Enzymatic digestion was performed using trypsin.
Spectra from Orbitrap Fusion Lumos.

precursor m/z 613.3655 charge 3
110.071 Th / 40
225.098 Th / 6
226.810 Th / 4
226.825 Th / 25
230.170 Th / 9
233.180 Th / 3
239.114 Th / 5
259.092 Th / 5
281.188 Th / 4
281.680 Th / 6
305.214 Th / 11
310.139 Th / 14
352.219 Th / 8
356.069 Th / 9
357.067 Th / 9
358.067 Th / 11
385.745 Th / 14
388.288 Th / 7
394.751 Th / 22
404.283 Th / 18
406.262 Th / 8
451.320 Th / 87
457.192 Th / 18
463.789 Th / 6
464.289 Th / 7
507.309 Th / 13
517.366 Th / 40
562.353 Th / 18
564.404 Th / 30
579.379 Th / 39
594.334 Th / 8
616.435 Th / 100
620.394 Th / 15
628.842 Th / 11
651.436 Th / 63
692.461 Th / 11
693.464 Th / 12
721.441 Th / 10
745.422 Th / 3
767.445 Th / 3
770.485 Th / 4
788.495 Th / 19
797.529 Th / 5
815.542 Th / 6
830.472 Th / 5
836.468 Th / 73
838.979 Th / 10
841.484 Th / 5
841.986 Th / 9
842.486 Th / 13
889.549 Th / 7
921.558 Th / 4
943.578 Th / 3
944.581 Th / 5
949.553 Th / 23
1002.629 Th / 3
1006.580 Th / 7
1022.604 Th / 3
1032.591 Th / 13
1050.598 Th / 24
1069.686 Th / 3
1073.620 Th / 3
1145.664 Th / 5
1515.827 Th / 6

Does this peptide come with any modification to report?
Yes, it is modified: a TMTpro tag on the N-terminus and a TMTpro tag on K11.

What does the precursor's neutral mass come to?
1837.075 Da. Working: subtract the proton mass 1.00728 from the m/z, then multiply by 3.

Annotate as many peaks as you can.
y1: 451.320
b5: 836.468
y3: 651.436
imm H: 110.071
y2: 564.404
b7: 1050.598
b6: 949.553
y4(2+): 394.751
y4: 788.495
b3: 620.394
y4-H2O(2+): 385.745
b7-H2O: 1032.591
b2: 507.309
b9-H2O(2+): 628.842
tag ion: 305.214
b4: 721.441
b8(2+): 594.334
b1: 406.262
y5: 889.549
int. HS: 225.098
int. TH: 239.114
y4-H2O: 770.485
a6: 921.558
a7: 1022.604
y6: 1002.629

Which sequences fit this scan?
- [TMTpro]-TTLTDLTHSLK[TMTpro]	near certain

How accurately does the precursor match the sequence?
Taking 613.3675 as the calculated m/z, the error equals -3.2 ppm.

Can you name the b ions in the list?
b1, b2, b3, b4, b5, b6, b7 and b8.

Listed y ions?
y1, y2, y3, y4, y5 and y6.